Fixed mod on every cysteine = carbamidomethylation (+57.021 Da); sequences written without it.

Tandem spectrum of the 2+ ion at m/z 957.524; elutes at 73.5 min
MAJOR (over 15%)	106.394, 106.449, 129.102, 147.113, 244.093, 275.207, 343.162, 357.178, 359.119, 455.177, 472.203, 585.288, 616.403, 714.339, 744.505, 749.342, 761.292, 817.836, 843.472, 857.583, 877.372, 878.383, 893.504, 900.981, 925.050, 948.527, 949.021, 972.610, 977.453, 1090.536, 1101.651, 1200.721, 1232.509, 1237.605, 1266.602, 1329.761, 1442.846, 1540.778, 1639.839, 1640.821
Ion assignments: y1 at 147.113 | y2 at 275.207 | y5 at 616.403 | y6 at 744.505 | y7 at 857.583 | y8 at 972.610 | y9 at 1101.651 | y10 at 1200.721 | y11 at 1329.761 | y12 at 1442.846 | y14^2 at 843.472 | y15^2 at 900.981 | b3 at 343.162 | b4 at 472.203 | b5 at 585.288 | b13 at 1540.778 | b14 at 1639.839 | y1-H2O at 129.102 | b4-NH3 at 455.177 | parent-H2O^2 at 948.527 | parent-NH3^2 at 949.021 | int. NE at 244.093 | int. NEL at 357.178 | int. DNE at 359.119
Possible sequences:
- LDNELEVEDLKELVKK - 99%
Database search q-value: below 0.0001 | Measured neutral mass: 1913.033 Da
Apparently also in the isolation window: LADCSSKDPEECELFLVEGDSAGGSAK, 3+, precursor 957.76. Ions: y9 at 749.342 | b8 at 877.372 | y10 at 878.383 | y11 at 977.453 | y12 at 1090.536 | b11 at 1232.509 | y13 at 1237.605

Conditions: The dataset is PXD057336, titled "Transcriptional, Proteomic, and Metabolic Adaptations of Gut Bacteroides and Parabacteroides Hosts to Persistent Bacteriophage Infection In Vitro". Enzyme: trypsin. Fragment spectra were generated by HCD and measured on Orbitrap Exploris 480.